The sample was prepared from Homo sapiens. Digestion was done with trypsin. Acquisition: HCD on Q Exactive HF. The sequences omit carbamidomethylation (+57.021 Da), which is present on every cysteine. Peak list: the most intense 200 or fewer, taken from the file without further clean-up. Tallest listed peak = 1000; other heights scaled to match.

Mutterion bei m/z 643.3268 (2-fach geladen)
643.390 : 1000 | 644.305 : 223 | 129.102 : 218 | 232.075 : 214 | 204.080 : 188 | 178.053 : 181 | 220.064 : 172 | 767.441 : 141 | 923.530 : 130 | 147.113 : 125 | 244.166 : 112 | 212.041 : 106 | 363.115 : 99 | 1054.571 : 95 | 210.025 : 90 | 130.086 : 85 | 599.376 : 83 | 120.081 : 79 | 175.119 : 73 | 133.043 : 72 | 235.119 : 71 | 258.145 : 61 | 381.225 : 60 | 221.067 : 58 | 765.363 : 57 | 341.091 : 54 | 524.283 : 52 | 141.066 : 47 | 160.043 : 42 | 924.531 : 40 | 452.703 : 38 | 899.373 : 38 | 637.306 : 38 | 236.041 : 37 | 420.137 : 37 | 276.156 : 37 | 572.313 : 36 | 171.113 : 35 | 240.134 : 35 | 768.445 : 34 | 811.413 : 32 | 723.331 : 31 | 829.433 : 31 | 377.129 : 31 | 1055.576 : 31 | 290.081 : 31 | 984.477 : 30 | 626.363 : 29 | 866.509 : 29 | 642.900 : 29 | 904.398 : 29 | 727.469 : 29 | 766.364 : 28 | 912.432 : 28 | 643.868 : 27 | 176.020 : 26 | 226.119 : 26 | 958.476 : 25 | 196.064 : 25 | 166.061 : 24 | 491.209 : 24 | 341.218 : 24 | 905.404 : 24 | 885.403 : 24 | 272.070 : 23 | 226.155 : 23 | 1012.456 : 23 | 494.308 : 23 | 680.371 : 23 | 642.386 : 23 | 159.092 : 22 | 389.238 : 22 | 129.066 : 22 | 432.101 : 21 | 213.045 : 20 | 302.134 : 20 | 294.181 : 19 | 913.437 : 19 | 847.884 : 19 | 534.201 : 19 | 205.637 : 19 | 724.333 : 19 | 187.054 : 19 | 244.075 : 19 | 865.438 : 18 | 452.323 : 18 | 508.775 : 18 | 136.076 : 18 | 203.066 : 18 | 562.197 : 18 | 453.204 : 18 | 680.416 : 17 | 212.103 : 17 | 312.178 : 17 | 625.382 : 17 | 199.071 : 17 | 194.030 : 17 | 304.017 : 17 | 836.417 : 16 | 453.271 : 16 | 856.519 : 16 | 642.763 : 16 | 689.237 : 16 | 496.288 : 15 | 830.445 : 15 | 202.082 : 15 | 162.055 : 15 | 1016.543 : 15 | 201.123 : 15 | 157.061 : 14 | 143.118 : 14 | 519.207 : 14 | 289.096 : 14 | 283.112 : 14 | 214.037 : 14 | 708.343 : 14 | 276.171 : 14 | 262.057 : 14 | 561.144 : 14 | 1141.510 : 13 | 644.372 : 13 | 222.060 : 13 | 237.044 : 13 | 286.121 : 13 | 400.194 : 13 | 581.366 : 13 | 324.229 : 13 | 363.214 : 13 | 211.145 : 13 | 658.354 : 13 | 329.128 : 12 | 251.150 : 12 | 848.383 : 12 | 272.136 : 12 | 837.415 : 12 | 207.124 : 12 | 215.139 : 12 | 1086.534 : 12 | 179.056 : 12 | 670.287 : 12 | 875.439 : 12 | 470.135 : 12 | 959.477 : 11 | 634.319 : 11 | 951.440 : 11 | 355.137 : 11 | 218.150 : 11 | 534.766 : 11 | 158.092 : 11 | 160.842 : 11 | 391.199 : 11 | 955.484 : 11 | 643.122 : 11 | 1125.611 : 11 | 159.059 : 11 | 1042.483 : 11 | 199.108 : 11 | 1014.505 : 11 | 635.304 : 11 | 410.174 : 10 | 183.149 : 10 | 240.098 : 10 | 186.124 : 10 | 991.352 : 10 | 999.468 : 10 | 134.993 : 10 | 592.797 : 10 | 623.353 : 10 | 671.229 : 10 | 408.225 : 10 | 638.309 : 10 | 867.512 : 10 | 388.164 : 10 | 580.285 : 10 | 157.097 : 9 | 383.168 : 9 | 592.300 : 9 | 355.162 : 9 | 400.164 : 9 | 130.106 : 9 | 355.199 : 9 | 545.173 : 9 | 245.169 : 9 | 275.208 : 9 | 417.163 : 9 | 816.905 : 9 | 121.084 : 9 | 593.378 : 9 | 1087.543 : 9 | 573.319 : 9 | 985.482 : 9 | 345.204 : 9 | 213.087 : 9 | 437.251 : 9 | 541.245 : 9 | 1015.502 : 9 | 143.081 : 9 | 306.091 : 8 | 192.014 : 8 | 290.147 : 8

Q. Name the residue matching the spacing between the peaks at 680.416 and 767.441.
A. The spacing of 87.025 matches serine (S), whose residue mass is 87.032.

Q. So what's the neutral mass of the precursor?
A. It comes to 1284.639 Da, via (m/z − 1.00728) × 2.

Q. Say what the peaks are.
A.
147.113  y1
244.166  y2
381.225  y3
494.308  y4
593.378  y5
680.416  y6
767.441  y7
866.509  y8
923.530  y9
1054.571  y10
1125.611  y11
232.075  b2
363.115  b3
420.137  b4
519.207  b5
1042.483  b10
129.102  y1-18
130.086  y1-17
226.155  y2-18
363.214  y3-18
133.043  a1
204.080  a2
491.209  a5
634.319  prec-18^2
437.251  internal SVIH
130.106  y1-18 M+1
245.169  y2 M+1
768.445  y7 M+1
867.512  y8 M+1
924.531  y9 M+1
1055.576  y10 M+1

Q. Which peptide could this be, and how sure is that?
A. CAMGVSSVIHPK
ID confidence: 99%
Also possible: none close